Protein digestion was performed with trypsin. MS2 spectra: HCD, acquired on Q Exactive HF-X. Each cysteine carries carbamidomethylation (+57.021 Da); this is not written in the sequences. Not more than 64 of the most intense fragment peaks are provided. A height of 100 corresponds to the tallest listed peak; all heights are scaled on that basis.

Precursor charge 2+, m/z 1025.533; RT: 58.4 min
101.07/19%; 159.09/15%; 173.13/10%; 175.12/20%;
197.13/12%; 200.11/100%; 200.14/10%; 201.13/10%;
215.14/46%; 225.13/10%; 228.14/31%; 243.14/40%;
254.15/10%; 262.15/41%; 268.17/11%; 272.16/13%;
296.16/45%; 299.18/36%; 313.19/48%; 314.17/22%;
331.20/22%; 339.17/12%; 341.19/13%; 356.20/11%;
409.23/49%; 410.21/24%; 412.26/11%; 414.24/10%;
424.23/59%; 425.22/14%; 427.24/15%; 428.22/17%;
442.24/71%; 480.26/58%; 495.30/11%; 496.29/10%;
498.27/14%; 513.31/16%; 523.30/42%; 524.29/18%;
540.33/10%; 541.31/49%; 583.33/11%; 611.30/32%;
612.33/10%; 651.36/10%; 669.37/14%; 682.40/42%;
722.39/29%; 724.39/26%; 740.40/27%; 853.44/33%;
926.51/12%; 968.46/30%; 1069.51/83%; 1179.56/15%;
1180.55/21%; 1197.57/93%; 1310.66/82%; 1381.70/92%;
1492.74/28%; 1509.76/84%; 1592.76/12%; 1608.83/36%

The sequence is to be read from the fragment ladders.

Precursor neutral mass is 2049.051 Da (m/z 1025.533, charge state 2+).

For the y series, read from the C-terminus and start from water plus a proton (19.018):
y1 175.12: +156.10 = R
y2 262.15: +87.03 = S
y3 409.23: +147.08 = F
y4 480.26: +71.03 = A
y6 724.39: +244.13 = a gap that fits F + P, or L/I + M (order open)
y7 853.44: +129.05 = E
y8 968.46: +115.02 = D
y9 1069.51: +101.05 = T
y10 1197.57: +128.06 = Q
y11 1310.66: +113.09 = L/I
y12 1381.70: +71.04 = A
y13 1509.76: +128.06 = Q
y14 1608.83: +99.07 = V
The whole peptide (MH+) lies 441.23 above the last y ion, matching a stretch of undetermined residues

b ladder from the N-terminus, baseline proton = 1.007:
b2 243.14: +242.13 = a gap that fits E + L/I, or K + N (order open)
b3 314.17: +71.03 = A
b4 442.24: +128.07 = Q
b5 541.31: +99.07 = V
b6 669.37: +128.06 = Q
b7 740.40: +71.03 = A

These singly charged ions give only part of the sequence: <gap 242.13>AQVQALQTDE<gap 244.13>AFSR. I and L are not distinguished.

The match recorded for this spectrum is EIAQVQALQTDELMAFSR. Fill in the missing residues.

- EI: calculated 242.127, observed 242.13
- LM: calculated 244.125, observed 244.13
The peptide's calculated mass is 2049.020 Da.

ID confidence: 0.99
Peak identities:
- int AQ, 200.11
- y(10), 1197.57
- y(12), 1381.70
- y(13), 1509.76
- y(9), 1069.51
- y(11), 1310.66
- b(4), 442.24
- b(4)-H2O, 424.23
- y(4), 480.26
- b(5), 541.31
- y(3), 409.23
- int IAQ, 313.19
- a(2), 215.14
- b(3)-H2O, 296.16
- b(5)-H2O, 523.30
- y(2), 262.15
- b(2), 243.14
- y(14), 1608.83
- int AQV, 299.18
- y(7), 853.44
- int QV, 228.14
- y(8), 968.46
- b(7)-H2O, 722.39
- y(13)-NH3, 1492.74
- b(7), 740.40
- y(6), 724.39
- b(3), 314.17
- y(10)-NH3, 1180.55
- y(1), 175.12
- Imm-Q, 101.07
- a(5), 513.31
- int AQVQ, 427.24
- y(10)-H2O, 1179.56
- b(6), 669.37
- int QVQ, 356.20
- int IAQV, 412.26
- a(4), 414.24
- b(6)-H2O, 651.36
- int QV-CO, 200.14
- b(2)-H2O, 225.13